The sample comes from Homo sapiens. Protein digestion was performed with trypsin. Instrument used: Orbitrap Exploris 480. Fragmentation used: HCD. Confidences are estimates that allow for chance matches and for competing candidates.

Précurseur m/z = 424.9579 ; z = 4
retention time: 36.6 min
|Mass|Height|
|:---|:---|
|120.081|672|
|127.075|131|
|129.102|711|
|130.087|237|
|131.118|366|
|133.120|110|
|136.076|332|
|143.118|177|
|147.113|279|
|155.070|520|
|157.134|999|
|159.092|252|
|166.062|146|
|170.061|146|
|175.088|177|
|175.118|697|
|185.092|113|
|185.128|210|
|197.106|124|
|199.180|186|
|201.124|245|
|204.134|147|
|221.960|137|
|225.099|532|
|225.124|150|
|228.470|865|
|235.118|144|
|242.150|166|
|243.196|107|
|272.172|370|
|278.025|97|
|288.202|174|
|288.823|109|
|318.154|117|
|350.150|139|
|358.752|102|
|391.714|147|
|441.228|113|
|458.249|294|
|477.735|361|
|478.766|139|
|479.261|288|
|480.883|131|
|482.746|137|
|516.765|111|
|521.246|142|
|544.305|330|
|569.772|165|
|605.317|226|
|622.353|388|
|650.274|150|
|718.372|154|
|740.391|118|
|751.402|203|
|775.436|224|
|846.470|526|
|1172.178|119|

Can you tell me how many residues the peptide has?
Length: 14 residues.

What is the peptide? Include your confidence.
NGLHHPSPDHFWPR, probability 0.99

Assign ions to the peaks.
120.081,immonium F
159.092,immonium W
175.118,y1
272.172,y2
458.249,y3
477.735,y7^2+
521.246,y8^2+
569.772,y9^2+
605.317,y4